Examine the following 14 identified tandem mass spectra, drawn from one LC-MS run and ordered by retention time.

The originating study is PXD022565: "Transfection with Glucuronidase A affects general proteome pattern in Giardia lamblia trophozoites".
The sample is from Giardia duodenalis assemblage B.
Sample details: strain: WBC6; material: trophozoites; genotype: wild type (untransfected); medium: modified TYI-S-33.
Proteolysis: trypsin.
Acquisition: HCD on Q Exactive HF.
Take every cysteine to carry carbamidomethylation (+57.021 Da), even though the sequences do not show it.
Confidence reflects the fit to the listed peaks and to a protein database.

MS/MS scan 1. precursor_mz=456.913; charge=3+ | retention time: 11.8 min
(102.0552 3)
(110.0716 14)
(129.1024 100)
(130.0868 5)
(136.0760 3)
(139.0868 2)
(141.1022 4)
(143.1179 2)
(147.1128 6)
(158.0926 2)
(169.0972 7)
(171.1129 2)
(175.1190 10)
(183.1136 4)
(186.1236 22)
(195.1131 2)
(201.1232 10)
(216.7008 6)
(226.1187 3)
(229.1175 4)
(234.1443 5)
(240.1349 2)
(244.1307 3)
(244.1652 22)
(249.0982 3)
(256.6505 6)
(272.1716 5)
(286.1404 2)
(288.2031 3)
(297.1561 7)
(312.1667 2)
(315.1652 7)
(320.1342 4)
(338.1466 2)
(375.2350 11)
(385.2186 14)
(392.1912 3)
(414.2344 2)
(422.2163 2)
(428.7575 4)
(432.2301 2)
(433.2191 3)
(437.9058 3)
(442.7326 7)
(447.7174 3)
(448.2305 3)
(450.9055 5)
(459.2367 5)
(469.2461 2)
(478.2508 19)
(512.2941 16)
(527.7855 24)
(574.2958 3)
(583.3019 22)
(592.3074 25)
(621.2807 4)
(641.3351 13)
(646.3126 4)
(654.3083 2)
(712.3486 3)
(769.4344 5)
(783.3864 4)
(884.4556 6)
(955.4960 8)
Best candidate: GKEVADKEHSLR 0.99
Chemical formula: C57H97N19O20
Measured neutral mass: 1367.717 Da
What each peak is: 175.12 [y(1)], 288.20 [y(2)], 375.24 [y(3)], 512.29 [y(4)], 256.65 [y(4)++], 641.34 [y(5)], 769.43 [y(6)], 385.22 [y(6)++], 884.46 [y(7)], 442.73 [y(7)++], 955.50 [y(8)], 478.25 [y(8)++], 527.79 [y(9)++], 592.31 [y(10)++], 437.91 [y(11)+++], 186.12 [b(2)], 315.17 [b(3)], 414.23 [b(4)], 158.09 [y(1)-NH3], 312.17 [y(5)-H2O++], 469.25 [y(8)-H2O++], 583.30 [y(10)-H2O++], 169.10 [b(2)-NH3], 297.16 [b(3)-H2O], 450.91 [p-H2O+++], 143.12 [int(VA-CO)], 171.11 [int(VA)], 183.11 [int(SL-H2O)], 201.12 [int(SL)], 229.12 [int(EV)], 244.13 [int(DK)], 286.14 [int(VAD)], 102.06 [imm(E)], 110.07 [imm(H)]

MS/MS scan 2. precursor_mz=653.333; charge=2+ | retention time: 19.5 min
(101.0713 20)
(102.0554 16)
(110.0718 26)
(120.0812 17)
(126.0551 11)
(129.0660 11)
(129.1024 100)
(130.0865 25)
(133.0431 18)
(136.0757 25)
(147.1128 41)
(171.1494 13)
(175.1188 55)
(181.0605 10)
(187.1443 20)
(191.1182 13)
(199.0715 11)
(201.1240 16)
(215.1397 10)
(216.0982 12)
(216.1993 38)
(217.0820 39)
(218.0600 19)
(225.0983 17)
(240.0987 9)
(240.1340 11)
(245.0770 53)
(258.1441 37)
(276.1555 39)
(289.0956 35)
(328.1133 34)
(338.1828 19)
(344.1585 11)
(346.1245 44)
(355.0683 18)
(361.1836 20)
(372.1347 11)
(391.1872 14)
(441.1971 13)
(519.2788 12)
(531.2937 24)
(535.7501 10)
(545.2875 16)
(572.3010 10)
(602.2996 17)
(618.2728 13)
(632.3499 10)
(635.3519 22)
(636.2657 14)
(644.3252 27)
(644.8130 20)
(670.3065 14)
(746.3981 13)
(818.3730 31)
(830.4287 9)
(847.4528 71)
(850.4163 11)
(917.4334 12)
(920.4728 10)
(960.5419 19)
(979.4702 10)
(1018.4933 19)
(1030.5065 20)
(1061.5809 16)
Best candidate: DETITNLKDEK 0.99
Chemical formula: C54H92N14O23
Measured neutral mass: 1304.651 Da
What each peak is: 147.11 [y(1)], 276.16 [y(2)], 391.19 [y(3)], 519.28 [y(4)], 632.35 [y(5)], 746.40 [y(6)], 847.45 [y(7)], 960.54 [y(8)], 1061.58 [y(9)], 531.29 [y(9)++], 245.08 [b(2)], 346.12 [b(3)], 1030.51 [b(9)], 129.10 [y(1)-H2O], 130.09 [y(1)-NH3], 258.14 [y(2)-H2O], 830.43 [y(7)-NH3], 328.11 [b(3)-H2O], 441.20 [b(4)-H2O], 217.08 [a(2)], 644.33 [p-H2O++], 644.81 [p-NH3++], 187.14 [int(TI-CO)], 215.14 [int(TI)], 216.10 [int(TN)], 102.06 [imm(E)]

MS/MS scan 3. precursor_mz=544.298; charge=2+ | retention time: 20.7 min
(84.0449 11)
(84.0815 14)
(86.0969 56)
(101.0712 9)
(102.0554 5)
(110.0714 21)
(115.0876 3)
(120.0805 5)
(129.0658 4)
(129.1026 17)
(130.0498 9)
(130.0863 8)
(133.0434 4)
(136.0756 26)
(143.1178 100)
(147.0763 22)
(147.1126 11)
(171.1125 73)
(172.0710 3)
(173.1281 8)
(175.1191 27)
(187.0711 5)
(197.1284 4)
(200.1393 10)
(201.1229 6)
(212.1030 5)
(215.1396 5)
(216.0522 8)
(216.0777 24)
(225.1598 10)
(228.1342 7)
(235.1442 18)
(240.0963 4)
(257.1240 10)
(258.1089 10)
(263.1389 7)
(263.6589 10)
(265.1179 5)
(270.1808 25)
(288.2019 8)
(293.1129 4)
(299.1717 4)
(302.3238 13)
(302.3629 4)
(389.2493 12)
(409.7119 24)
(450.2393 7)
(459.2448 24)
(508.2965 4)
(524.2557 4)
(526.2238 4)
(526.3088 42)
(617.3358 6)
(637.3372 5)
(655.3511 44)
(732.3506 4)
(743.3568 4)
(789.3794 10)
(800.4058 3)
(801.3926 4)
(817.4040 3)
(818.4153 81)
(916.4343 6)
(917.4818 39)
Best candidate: GIVYEHTIR 0.99
Chemical formula: C49H78N14O14
Measured neutral mass: 1086.581 Da
What each peak is: 175.12 [y(1)], 288.20 [y(2)], 389.25 [y(3)], 526.31 [y(4)], 263.66 [y(4)++], 655.35 [y(5)], 818.42 [y(6)], 409.71 [y(6)++], 917.48 [y(7)], 459.24 [y(7)++], 171.11 [b(2)], 270.18 [b(3)], 508.30 [y(4)-H2O], 637.34 [y(5)-H2O], 801.39 [y(6)-NH3], 450.24 [y(7)-H2O++], 143.12 [a(2)], 197.13 [int(TI-H2O)], 215.14 [int(TI)], 235.14 [int(VY-CO)], 263.14 [int(VY)], 265.12 [int(YE-CO)], 293.11 [int(YE)], 84.04 [imm(E-H2O)], 86.10 [imm(L/I)], 102.06 [imm(E)], 110.07 [imm(H)], 136.08 [imm(Y)]

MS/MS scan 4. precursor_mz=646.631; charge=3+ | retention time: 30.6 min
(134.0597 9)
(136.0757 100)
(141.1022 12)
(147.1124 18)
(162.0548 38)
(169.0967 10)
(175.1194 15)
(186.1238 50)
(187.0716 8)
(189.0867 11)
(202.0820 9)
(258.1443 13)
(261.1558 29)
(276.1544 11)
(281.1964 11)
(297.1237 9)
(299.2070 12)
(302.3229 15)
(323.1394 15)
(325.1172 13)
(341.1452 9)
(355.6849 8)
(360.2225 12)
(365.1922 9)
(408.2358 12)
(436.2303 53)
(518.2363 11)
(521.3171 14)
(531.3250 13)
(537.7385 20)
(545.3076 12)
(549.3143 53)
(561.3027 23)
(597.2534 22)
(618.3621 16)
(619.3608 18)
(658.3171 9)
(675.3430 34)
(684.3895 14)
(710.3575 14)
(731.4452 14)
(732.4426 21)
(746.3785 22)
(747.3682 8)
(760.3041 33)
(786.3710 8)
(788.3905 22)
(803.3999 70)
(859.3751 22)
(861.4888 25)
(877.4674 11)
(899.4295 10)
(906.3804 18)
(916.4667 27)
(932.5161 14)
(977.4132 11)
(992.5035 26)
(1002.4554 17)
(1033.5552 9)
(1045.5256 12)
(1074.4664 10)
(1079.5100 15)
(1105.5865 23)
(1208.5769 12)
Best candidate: HIDCAYVYQNEEAIGR 0.90
Chemical formula: C83H124N24O28S
Measured neutral mass: 1936.871 Da
What each peak is: 175.12 [y(1)], 545.31 [y(5)], 788.39 [y(7)], 1079.51 [y(9)], 597.25 [b(5)], 760.30 [b(6)], 859.38 [b(7)], 899.43 [y(8)-NH3], 136.08 [imm(Y)]

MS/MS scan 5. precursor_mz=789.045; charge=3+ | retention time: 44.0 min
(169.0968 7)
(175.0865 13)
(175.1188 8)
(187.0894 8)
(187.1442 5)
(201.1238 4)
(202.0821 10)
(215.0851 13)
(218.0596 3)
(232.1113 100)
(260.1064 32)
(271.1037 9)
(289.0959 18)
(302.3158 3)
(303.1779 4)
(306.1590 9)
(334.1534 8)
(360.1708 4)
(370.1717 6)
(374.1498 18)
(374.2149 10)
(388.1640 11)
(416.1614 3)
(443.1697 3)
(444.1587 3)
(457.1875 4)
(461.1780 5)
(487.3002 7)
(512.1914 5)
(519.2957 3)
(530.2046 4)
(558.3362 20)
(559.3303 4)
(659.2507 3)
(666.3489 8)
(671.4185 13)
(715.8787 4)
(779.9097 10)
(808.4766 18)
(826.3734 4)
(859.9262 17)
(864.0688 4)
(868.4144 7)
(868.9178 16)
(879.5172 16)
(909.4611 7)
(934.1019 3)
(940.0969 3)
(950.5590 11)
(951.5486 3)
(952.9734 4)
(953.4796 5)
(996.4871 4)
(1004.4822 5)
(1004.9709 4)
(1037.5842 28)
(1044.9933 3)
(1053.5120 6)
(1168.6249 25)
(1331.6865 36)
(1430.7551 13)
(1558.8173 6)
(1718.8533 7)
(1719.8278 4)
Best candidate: CVNSSVCGAVYMSAAHIALAQR 0.99
Chemical formula: C98H161N31O31S3
Measured neutral mass: 2364.113 Da
What each peak is: 175.12 [y(1)], 303.18 [y(2)], 374.21 [y(3)], 487.30 [y(4)], 558.34 [y(5)], 671.42 [y(6)], 808.48 [y(7)], 879.52 [y(8)], 950.56 [y(9)], 1037.58 [y(10)], 519.30 [y(10)++], 1168.62 [y(11)], 1331.69 [y(12)], 666.35 [y(12)++], 1430.76 [y(13)], 715.88 [y(13)++], 1558.82 [y(15)], 779.91 [y(15)++], 1718.85 [y(16)], 859.93 [y(16)++], 909.46 [y(17)++], 952.97 [y(18)++], 996.49 [y(19)++], 1053.51 [y(20)++], 260.11 [b(2)], 374.15 [b(3)], 461.18 [b(4)], 1044.99 [y(20)-NH3++], 443.17 [b(4)-H2O], 444.16 [b(4)-NH3], 530.20 [b(5)-H2O], 232.11 [a(2)], 202.08 [int(NS)], 218.06 [int(CG)], 289.10 [int(CGA)], 388.16 [int(VCGA)], 953.48 [y(18)++ iso1]

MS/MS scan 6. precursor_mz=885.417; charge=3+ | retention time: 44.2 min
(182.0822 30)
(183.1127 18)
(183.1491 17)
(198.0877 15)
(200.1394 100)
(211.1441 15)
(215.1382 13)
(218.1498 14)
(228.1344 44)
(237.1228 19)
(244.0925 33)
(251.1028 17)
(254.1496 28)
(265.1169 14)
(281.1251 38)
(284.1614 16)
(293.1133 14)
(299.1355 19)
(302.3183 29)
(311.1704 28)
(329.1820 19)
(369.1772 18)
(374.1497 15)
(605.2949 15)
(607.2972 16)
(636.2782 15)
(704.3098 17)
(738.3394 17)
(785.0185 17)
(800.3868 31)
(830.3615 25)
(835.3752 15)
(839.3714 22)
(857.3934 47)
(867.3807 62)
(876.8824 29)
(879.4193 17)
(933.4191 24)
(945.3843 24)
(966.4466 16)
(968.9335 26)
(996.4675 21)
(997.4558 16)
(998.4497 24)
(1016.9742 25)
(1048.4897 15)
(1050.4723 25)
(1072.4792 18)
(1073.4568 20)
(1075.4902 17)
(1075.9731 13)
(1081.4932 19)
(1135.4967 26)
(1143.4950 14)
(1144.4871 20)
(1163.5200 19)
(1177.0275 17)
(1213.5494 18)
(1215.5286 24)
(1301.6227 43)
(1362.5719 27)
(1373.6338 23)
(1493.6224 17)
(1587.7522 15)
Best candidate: TSLPGVYAIGDCATIHYTVTDEDR 0.90
Chemical formula: C114H176N30O41S
Measured neutral mass: 2653.229 Da
What each peak is: 835.38 [y(7)], 998.45 [y(8)], 1135.50 [y(9)], 876.88 [y(15)++], 933.42 [y(16)++], 968.93 [y(17)++], 1050.47 [y(18)++], 1177.03 [y(21)++], 839.37 [y(14)-H2O++], 284.16 [b(3)-H2O], 879.42 [p-H2O+++]

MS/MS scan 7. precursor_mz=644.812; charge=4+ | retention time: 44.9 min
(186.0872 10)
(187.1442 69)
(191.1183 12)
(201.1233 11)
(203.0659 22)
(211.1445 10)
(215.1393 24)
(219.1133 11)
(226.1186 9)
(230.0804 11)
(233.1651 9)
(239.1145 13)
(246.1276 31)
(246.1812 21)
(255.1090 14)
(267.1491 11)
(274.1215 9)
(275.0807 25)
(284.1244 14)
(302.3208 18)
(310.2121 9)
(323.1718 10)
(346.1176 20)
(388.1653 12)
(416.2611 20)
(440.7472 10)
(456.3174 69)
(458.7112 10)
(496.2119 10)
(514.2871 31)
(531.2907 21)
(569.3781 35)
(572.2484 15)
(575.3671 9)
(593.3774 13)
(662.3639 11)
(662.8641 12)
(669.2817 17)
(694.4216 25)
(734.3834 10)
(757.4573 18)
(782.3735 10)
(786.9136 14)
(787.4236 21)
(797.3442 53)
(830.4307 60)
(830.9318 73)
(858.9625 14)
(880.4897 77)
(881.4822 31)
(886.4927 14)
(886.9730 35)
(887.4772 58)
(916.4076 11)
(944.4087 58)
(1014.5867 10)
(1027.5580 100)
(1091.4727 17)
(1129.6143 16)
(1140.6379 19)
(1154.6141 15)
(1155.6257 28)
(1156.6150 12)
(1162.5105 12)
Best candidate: DSVTHEQFFANCIFGETHPIVK 0.99
Chemical formula: C116H170N30O35S
Measured neutral mass: 2575.219 Da
What each peak is: 246.18 [y(2)], 456.32 [y(4)], 593.38 [y(5)], 694.42 [y(6)], 880.49 [y(8)], 440.75 [y(8)++], 1027.56 [y(9)], 514.29 [y(9)++], 1140.64 [y(10)], 203.07 [b(2)], 669.28 [b(6)], 797.34 [b(7)], 944.41 [b(8)], 1091.47 [b(9)], 1162.51 [b(10)], 734.38 [y(13)-H2O++], 284.12 [b(3)-H2O], 310.21 [int(PIV)], 346.12 [int(ANC)], 388.17 [int(NCI)], 496.21 [int(THEQ)]
Further peaks fit a co-eluting peptide: SALSNDTLDKEILDQIR, 3+, precursor 644.34. Ions: 416.26 [y(3)], 531.29 [y(4)], 757.46 [y(6)], 886.49 [y(7)], 1014.59 [y(8)], 1129.61 [y(9)]

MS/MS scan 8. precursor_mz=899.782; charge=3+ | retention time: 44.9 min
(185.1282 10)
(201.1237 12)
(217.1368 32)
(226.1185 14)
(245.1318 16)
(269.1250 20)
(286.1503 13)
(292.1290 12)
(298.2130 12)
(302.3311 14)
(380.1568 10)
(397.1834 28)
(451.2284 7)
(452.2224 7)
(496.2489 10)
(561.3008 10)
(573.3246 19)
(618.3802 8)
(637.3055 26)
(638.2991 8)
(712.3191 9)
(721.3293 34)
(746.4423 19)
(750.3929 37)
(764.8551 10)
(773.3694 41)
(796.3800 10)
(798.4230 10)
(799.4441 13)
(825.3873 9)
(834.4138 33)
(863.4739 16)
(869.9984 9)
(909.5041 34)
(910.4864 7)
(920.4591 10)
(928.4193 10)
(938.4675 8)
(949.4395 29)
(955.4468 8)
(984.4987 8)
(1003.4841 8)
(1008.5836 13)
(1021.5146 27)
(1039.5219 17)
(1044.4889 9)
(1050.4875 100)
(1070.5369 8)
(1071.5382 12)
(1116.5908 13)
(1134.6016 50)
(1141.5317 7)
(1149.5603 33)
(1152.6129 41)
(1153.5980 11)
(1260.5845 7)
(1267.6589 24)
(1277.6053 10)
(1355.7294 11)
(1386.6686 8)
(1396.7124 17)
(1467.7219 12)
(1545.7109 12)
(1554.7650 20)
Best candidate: EQMVIHSLTLPGNQVTDICSEVAR 0.90
Chemical formula: C113H189N33O39S2
Measured neutral mass: 2696.324 Da
What each peak is: 561.30 [y(5)], 721.33 [y(6)], 834.41 [y(7)], 949.44 [y(8)], 1050.49 [y(9)], 1149.56 [y(10)], 1277.61 [y(11)], 1545.71 [y(14)], 773.37 [y(14)++], 825.39 [b(7)], 938.47 [b(8)], 1039.52 [b(9)], 1152.61 [b(10)], 1260.58 [y(11)-NH3], 764.86 [y(14)-NH3++], 920.46 [b(8)-H2O], 1021.51 [b(9)-H2O], 1134.60 [b(10)-H2O], 910.49 [a(8)], 201.12 [int(SL)], 269.13 [int(PGN)], 397.18 [int(PGNQ)], 496.25 [int(PGNQV)]
Further peaks fit a co-eluting peptide: MISAEDGSVYGAASSLLK, 2+, precursor 899.95. Ions: 245.13 [b(2)], 618.38 [y(6)], 746.44 [y(8)], 909.50 [y(9)], 1267.66 [y(13)], 1467.72 [y(15)], 1554.77 [y(16)]

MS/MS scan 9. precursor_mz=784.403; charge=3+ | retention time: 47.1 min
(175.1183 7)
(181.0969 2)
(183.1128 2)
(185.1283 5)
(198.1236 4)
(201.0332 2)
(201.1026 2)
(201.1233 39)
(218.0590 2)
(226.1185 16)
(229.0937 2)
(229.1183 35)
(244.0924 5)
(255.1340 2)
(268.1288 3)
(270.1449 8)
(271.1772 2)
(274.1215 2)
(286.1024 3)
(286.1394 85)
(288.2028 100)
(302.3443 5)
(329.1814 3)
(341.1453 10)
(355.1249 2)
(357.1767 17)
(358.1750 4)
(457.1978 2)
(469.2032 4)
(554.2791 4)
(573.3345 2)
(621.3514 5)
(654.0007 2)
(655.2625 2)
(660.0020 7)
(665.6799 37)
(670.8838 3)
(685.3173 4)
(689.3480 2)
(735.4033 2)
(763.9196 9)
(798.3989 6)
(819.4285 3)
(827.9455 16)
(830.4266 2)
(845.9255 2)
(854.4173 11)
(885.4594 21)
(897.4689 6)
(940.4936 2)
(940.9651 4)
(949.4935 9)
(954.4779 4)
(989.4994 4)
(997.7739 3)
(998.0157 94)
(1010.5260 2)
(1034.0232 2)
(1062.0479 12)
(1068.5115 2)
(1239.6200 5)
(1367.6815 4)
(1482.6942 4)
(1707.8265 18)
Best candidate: DLGAPQDQGEVAALRQEVADLR 0.99
Chemical formula: C98H163N31O36
Measured neutral mass: 2350.187 Da
What each peak is: 175.12 [y(1)], 288.20 [y(2)], 573.33 [y(5)], 621.35 [y(11)++], 670.88 [y(12)++], 735.40 [y(13)++], 763.92 [y(14)++], 827.95 [y(15)++], 885.46 [y(16)++], 949.49 [y(17)++], 998.02 [y(18)++], 1062.05 [y(20)++], 229.12 [b(2)], 286.14 [b(3)], 357.18 [b(4)], 271.18 [y(2)-NH3], 819.43 [y(15)-NH3++], 989.50 [y(18)-NH3++], 268.13 [b(3)-H2O], 201.12 [a(2)], 329.18 [a(4)], 185.13 [int(AL)], 198.12 [int(PQ-CO)], 226.12 [int(PQ)], 244.09 [int(QD)], 341.15 [int(PQD)], 469.20 [int(PQDQ)]

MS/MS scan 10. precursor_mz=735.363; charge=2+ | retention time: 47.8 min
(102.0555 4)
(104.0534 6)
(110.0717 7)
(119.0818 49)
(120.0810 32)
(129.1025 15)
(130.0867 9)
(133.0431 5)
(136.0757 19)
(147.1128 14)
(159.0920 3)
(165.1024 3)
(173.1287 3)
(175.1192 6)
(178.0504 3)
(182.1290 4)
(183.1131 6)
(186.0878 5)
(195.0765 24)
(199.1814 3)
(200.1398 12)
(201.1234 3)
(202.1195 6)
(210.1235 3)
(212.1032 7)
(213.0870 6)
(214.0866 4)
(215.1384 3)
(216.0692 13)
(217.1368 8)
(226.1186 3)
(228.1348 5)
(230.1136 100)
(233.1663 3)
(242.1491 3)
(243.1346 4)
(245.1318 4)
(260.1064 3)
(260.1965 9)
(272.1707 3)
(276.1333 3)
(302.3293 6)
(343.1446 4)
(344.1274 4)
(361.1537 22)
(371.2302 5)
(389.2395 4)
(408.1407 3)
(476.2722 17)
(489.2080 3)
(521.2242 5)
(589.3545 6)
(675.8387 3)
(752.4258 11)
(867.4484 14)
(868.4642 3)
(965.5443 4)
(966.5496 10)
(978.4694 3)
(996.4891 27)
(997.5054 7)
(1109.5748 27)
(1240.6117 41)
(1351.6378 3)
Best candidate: TQMLEDYLSELK 0.99
Chemical formula: C64H104N14O23S
Measured neutral mass: 1468.711 Da
What each peak is: 147.11 [y(1)], 260.20 [y(2)], 389.24 [y(3)], 476.27 [y(4)], 589.35 [y(5)], 752.43 [y(6)], 867.45 [y(7)], 996.49 [y(8)], 1109.57 [y(9)], 1240.61 [y(10)], 230.11 [b(2)], 361.15 [b(3)], 129.10 [y(1)-H2O], 130.09 [y(1)-NH3], 371.23 [y(3)-H2O], 978.47 [y(8)-H2O], 1351.64 [y(11)-NH3], 675.84 [y(11)-H2O++], 212.10 [b(2)-H2O], 213.09 [b(2)-NH3], 343.14 [b(3)-H2O], 344.13 [b(3)-NH3], 202.12 [a(2)], 173.13 [int(LS-CO)], 183.11 [int(LS-H2O)], 201.12 [int(LS)], 215.14 [int(LE-CO)], 217.14 [int(ML-CO)], 243.13 [int(LE)], 245.13 [int(ML)], 260.11 [int(QM)], 408.14 [int(EDY)], 521.22 [int(LEDY)], 102.06 [imm(E)], 104.05 [imm(M)], 136.08 [imm(Y)]

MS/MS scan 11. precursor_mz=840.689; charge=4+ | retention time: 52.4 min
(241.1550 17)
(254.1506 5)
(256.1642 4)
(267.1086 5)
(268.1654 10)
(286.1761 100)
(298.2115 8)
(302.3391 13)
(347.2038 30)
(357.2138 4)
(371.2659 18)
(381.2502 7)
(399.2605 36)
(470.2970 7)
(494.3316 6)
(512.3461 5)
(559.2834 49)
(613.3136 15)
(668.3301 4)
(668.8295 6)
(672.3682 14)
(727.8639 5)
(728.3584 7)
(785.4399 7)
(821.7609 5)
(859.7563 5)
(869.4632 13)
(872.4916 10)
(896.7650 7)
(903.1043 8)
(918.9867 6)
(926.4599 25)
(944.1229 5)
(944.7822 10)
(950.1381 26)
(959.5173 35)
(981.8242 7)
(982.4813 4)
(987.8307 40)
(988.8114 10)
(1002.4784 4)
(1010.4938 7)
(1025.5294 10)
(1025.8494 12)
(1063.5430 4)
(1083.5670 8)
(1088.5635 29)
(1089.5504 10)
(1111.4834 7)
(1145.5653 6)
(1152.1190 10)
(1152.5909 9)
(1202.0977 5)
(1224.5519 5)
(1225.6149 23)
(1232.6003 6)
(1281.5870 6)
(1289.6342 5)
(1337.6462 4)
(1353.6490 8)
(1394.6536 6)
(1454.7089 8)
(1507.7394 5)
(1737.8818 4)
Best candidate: TALILAAENCHTEVVGLLTQHESSLLPDATR 0.99
Chemical formula: C144H239N41O49S
Measured neutral mass: 3358.727 Da
What each peak is: 347.20 [y(3)], 559.28 [y(5)], 672.37 [y(6)], 785.44 [y(7)], 872.49 [y(8)], 959.52 [y(9)], 1088.56 [y(10)], 1225.61 [y(11)], 613.31 [y(11)++], 1353.65 [y(12)], 1454.71 [y(13)], 727.86 [y(13)++], 1737.88 [y(16)], 869.46 [y(16)++], 918.99 [y(17)++], 1083.57 [y(20)++], 1152.12 [y(21)++], 821.76 [y(22)+++], 859.76 [y(23)+++], 926.46 [y(25)+++], 950.14 [y(26)+++], 987.83 [y(27)+++], 1025.53 [y(28)+++], 286.18 [b(3)], 399.26 [b(4)], 512.35 [b(5)], 668.33 [y(12)-H2O++], 668.83 [y(12)-NH3++], 268.17 [b(3)-H2O], 381.25 [b(4)-H2O], 494.33 [b(5)-H2O], 371.27 [a(4)], 256.16 [int(LAA)], 267.11 [int(HE)], 298.21 [int(ALI)]

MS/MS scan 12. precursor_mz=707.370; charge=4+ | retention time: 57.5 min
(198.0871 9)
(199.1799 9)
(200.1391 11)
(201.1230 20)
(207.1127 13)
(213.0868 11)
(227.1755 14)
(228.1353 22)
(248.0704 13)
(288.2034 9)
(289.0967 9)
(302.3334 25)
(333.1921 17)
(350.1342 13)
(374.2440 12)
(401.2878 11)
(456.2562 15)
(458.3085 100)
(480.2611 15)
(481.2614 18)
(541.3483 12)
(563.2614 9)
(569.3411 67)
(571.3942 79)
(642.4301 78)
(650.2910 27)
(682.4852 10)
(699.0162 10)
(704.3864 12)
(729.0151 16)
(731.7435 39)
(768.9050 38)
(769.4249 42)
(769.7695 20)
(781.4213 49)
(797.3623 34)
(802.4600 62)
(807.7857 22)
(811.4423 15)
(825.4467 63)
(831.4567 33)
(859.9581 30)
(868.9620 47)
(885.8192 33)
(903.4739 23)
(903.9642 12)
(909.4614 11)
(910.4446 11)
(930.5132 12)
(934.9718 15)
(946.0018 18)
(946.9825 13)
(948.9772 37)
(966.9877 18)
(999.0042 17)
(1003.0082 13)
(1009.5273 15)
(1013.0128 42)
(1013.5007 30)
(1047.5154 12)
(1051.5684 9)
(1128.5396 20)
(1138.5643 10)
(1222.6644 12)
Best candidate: RGELLPDLDEIREISCQCALGLIR 0.99
Chemical formula: C119H204N36O39S2
Measured neutral mass: 2825.451 Da
What each peak is: 288.20 [y(2)], 401.29 [y(3)], 458.31 [y(4)], 571.39 [y(5)], 642.43 [y(6)], 802.46 [y(7)], 930.51 [y(8)], 966.99 [y(16)++], 456.26 [b(4)], 569.34 [b(5)], 781.42 [b(7)], 1009.53 [b(9)], 1138.56 [b(10)], 704.39 [b(12)++], 768.91 [b(13)++], 825.45 [b(14)++], 868.96 [b(15)++], 948.98 [b(16)++], 1013.01 [b(17)++], 729.02 [b(18)+++], 1128.54 [b(19)++], 859.96 [b(15)-H2O++], 541.35 [a(5)], 199.18 [int(LL-CO)], 201.12 [int(IS)], 213.09 [int(PD)], 227.18 [int(LL)], 248.07 [int(SC)], 289.10 [int(CQ)]

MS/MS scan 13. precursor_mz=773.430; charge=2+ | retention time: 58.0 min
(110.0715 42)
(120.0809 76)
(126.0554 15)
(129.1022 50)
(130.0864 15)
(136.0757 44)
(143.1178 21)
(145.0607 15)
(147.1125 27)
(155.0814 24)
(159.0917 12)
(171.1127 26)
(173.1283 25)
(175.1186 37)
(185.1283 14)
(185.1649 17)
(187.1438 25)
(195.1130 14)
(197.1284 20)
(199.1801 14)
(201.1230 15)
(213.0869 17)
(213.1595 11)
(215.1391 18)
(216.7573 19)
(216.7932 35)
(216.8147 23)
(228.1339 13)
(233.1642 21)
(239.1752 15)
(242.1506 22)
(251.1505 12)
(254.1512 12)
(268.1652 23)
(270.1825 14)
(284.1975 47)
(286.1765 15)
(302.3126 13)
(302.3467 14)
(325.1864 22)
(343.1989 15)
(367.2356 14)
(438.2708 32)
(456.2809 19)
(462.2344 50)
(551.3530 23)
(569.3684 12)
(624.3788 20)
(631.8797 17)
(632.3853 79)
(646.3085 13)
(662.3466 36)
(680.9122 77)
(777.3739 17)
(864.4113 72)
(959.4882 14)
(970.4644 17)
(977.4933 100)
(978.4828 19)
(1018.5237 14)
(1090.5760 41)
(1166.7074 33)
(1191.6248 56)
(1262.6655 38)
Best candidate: LGIATLISDSIWEK 0.99
Chemical formula: C71H116N16O22
Measured neutral mass: 1544.845 Da
What each peak is: 147.11 [y(1)], 462.23 [y(3)], 662.35 [y(5)], 777.37 [y(6)], 864.41 [y(7)], 977.49 [y(8)], 1090.58 [y(9)], 1191.62 [y(10)], 1262.67 [y(11)], 171.11 [b(2)], 284.20 [b(3)], 456.28 [b(5)], 569.37 [b(6)], 129.10 [y(1)-H2O], 130.09 [y(1)-NH3], 959.49 [y(8)-H2O], 438.27 [b(5)-H2O], 551.35 [b(6)-H2O], 143.12 [a(2)], 242.15 [int(GIA)], 268.17 [int(IAT-H2O)], 286.18 [int(IAT)], 343.20 [int(GIAT)], 159.09 [imm(W)]

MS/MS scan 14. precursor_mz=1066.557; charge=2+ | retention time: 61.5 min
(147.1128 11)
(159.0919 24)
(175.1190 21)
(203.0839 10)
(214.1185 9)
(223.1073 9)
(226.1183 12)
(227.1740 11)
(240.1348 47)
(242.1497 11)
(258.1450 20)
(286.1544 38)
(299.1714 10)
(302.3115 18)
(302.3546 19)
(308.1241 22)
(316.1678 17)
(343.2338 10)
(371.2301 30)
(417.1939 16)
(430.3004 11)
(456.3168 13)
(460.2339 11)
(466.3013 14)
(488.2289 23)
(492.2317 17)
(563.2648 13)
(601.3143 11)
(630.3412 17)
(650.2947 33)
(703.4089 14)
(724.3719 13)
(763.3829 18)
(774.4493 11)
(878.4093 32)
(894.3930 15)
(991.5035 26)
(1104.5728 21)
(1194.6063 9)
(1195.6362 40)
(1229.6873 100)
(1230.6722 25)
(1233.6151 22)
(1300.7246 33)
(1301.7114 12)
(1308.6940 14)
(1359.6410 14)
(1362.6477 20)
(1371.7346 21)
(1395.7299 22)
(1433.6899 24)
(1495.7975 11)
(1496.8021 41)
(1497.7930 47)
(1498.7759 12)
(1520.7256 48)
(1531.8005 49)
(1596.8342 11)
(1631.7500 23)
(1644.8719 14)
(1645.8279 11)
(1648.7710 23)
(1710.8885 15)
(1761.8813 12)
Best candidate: GTVLLQSAEELLDLSASEEK 0.99
Chemical formula: C91H154N22O36
Measured neutral mass: 2131.099 Da
What each peak is: 147.11 [y(1)], 492.23 [y(4)], 563.26 [y(5)], 650.29 [y(6)], 763.38 [y(7)], 878.41 [y(8)], 991.50 [y(9)], 1104.57 [y(10)], 1233.62 [y(11)], 1362.65 [y(12)], 1433.69 [y(13)], 1520.73 [y(14)], 1648.77 [y(15)], 1761.88 [y(16)], 258.15 [b(3)], 371.23 [b(4)], 1631.75 [y(15)-NH3], 240.13 [b(3)-H2O], 466.30 [b(5)-H2O], 1710.89 [b(17)-NH3], 343.23 [a(4)]